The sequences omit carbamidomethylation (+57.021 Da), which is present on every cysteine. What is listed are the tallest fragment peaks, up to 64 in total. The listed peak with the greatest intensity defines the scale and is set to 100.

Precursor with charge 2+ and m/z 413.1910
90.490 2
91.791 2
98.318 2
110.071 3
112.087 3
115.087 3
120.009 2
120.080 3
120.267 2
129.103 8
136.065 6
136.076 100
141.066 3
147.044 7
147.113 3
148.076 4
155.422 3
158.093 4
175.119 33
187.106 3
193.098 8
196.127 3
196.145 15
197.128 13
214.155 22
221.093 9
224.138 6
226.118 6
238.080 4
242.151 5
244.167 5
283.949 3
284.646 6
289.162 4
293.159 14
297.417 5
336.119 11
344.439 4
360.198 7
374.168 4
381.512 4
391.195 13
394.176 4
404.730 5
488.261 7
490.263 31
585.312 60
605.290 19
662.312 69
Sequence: YGDVTDR (prob. 0.95)
Modified residues: none | Mass error: +1.2 ppm | Intensity explained: 54% | Cleavages seen: 5 of 6 | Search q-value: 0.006 | Source protein: RE24907p (Saf-B, Q8IGV1) | Location: 683-689 | Organism: Drosophila melanogaster | Order taken from the database: T5-D6
Annotated peaks: 175.119 [y1], 391.195 [y3], 490.263 [y4], 605.290 [y5], 662.312 [y6], 221.093 [b2], 336.119 [b3], 158.093 [y1-NH3], 374.168 [y3-NH3], 193.098 [a2], 112.087 [imm(R-NH3)], 136.076 [imm(Y)]

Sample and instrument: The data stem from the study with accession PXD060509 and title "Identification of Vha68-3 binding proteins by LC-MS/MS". Sample from Drosophila melanogaster. Digestion enzyme: trypsin. Note that the instrument was Orbitrap Fusion Lumos. Peaks come from MaxQuant's processed lists, in which most multiply charged fragments are given as 1+.